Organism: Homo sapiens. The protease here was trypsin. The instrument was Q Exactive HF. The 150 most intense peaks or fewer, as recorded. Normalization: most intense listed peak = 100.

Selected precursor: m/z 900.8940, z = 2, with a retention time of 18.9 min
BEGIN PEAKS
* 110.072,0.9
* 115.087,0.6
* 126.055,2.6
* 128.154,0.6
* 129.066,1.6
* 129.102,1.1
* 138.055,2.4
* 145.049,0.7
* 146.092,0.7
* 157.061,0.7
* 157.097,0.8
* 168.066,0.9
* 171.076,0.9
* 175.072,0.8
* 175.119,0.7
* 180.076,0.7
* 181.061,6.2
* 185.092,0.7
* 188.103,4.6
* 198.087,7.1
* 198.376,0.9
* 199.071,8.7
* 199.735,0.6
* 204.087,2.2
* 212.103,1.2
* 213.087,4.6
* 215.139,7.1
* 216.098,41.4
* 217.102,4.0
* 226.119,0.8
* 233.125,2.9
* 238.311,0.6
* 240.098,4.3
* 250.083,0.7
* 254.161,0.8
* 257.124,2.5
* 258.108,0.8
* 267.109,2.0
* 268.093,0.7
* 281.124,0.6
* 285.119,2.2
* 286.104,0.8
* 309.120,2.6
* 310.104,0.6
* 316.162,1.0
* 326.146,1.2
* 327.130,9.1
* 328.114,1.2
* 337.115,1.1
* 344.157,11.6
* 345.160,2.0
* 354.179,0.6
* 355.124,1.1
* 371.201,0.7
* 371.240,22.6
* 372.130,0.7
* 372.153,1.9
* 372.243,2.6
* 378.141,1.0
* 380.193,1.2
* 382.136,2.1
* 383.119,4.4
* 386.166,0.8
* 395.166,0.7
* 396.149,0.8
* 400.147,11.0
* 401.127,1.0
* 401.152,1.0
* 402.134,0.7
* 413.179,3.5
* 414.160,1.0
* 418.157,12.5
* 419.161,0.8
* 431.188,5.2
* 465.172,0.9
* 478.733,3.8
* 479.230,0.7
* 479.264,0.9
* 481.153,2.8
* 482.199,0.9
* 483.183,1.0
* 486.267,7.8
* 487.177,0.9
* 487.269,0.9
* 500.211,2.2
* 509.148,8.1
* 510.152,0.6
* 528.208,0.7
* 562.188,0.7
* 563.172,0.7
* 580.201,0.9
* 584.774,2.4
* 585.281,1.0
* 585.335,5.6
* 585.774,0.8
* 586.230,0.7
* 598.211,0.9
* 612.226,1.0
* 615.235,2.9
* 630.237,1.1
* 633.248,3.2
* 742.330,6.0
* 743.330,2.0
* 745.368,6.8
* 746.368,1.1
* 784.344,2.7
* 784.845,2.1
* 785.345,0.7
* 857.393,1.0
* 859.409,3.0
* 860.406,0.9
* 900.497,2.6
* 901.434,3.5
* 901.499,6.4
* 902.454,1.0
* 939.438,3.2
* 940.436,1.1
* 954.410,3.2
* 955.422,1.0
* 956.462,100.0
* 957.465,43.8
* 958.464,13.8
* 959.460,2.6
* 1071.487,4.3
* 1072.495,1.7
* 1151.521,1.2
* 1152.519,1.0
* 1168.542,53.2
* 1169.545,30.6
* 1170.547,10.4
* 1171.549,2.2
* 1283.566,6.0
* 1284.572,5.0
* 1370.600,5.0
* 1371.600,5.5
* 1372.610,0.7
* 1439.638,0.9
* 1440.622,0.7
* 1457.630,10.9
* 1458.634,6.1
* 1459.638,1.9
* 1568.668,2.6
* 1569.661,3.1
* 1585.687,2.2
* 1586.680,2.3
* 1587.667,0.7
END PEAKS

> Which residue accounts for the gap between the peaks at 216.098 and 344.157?
The residue matching the gap of 128.059 is glutamine (Q), residue mass 128.059.

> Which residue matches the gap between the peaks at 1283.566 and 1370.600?
Gap 87.034: serine (S), residue mass 87.032.

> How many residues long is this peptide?
The peptide has 16 residues.

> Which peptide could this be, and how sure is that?
* SQQSSDPDPNC(+57.02)VDRPV: near certain, 99%

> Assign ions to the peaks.
215.139 y2, 371.240 y3, 486.267 y4, 585.335 y5, 745.368 y6, 859.409 y7, 956.462 y8, 478.733 y8²⁺, 1071.487 y9, 1168.542 y10, 584.774 y10²⁺, 1283.566 y11, 1370.600 y12, 1457.630 y13, 1585.687 y14, 216.098 b2, 344.157 b3, 431.188 b4, 633.248 b6, 939.438 y8-NH3, 1151.521 y10-NH3, 784.344 y14-H2O²⁺, 198.087 b2-H2O, 199.071 b2-NH3, 326.146 b3-H2O, 327.130 b3-NH3, 413.179 b4-H2O, 414.160 b4-NH3, 500.211 b5-H2O, 615.235 b6-H2O, 188.103 a2, 316.162 a3, 157.061 internal-SS-H2O, 175.072 internal-SS, 185.092 internal-DP-CO, 212.103 internal-PN, 213.087 internal-DP, 254.161 internal-RP, 257.124 internal-QQ, 328.114 internal-DPD, 371.201 internal-VDR, 418.157 internal-QSSD, 586.230 internal-PNC(+57.02)VD, 742.330 internal-PNC(+57.02)VDR, 217.102 b2 M+1, 345.160 b3 M+1, 372.243 y3 M+1, 419.161 internal-QSSD M+1, 487.269 y4 M+1, 585.281 y10²⁺ M+1, 743.330 internal-PNC(+57.02)VDR M+1, 746.368 y6 M+1, 784.845 y14-H2O²⁺ M+1, 785.345 y14-H2O²⁺ M+2, 860.406 y7 M+1, 940.436 y8-NH3 M+1, 957.465 y8 M+1, 958.464 y8 M+2, 959.460 y8 M+3, 1072.495 y9 M+1, 1152.519 y10-NH3 M+1, 1169.545 y10 M+1, 1170.547 y10 M+2, 1171.549 y10 M+3, 1284.572 y11 M+1, 1371.600 y12 M+1, 1372.610 y12 M+2, 1458.634 y13 M+1, 1459.638 y13 M+2, 1586.680 y14 M+1

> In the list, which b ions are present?
b2, b3, b4 and b6.